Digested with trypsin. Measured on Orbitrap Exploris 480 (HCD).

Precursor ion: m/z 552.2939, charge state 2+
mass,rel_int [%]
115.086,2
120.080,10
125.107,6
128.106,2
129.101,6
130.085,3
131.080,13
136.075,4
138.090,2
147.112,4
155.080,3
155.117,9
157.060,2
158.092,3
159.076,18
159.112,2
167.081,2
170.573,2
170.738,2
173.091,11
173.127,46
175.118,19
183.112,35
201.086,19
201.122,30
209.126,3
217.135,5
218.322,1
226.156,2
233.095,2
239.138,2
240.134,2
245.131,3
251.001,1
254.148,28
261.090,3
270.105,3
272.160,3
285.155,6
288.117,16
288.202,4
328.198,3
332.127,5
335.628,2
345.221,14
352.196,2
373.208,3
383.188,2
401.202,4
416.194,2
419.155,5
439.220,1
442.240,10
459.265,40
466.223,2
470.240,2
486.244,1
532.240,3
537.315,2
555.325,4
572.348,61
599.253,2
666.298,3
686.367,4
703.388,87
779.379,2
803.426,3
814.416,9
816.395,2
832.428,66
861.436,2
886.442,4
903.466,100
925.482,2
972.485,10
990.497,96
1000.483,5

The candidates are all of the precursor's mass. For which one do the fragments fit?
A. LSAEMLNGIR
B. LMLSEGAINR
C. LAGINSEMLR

Selected: A, LSAEMLNGIR. b and y ions matched: 15 for A, 3 for B and 4 for C.

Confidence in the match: 0.99
Marked peaks: y(1) at 175.118; y(2) at 288.202; y(3) at 345.221; y(4) at 459.265; y(5) at 572.348; y(6) at 703.388; y(6)++ at 352.196; y(7) at 832.428; y(8) at 903.466; y(9) at 990.497; b(2) at 201.122; b(3) at 272.160; b(4) at 401.202; b(5) at 532.240; b(8) at 816.395; y(1)-NH3 at 158.092; y(3)-NH3 at 328.198; y(4)-NH3 at 442.240; y(5)-NH3 at 555.325; y(6)-NH3 at 686.367; y(7)-H2O at 814.416; y(8)-NH3 at 886.442; y(9)-H2O at 972.485; b(2)-H2O at 183.112; b(3)-H2O at 254.148; b(4)-H2O at 383.188; a(2) at 173.127; a(4) at 373.208; internal SA-CO at 131.080; internal SA at 159.076; internal AE-CO at 173.091; internal AE at 201.086; internal ML-CO at 217.135; internal EM-CO at 233.095; internal ML at 245.131; internal EM at 261.090; internal SAE-H2O at 270.105; internal LNG at 285.155; internal SAE at 288.117; internal AEM at 332.127; internal MLNG at 416.194; internal SAEM at 419.155